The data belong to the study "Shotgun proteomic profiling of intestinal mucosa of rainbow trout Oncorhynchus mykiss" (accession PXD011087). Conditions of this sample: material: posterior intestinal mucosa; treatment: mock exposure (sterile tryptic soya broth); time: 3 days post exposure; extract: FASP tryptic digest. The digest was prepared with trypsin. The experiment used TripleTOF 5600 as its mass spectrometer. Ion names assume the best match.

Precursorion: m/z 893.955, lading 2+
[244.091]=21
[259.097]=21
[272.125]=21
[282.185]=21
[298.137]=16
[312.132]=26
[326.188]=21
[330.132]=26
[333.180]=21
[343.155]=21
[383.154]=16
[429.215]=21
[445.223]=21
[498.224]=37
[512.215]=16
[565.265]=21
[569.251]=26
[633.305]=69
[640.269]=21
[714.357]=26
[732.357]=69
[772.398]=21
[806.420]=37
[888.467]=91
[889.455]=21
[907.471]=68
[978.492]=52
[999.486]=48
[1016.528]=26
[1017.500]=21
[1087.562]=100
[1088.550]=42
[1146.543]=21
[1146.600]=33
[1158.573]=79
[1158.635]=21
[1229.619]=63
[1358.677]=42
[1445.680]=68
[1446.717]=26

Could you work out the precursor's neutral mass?
It is 1785.895 Da, since (m/z − 1.00728) × 2 gives that value.

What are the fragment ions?
272.125 int. EAA
282.185 b3-18
330.132 int. EEA
633.305 y5
714.357 y6-18
732.357 y6
888.467 y8
999.486 y9-17
1016.528 y9
1087.562 y10
1158.573 y11
1229.619 y12
1358.677 y13

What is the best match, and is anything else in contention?
LSVEEAAAQGVVGNEWK
P(correct): 99%

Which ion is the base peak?
m/z 1087.562: y10, the last 10 residues (AQGVVGNEWK), charge 1+.

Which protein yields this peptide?
SH3 domain-containing protein (GSONMT00061827001, A0A060XCC4), residues 4856 to 4872.

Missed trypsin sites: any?
Missed cleavages: none.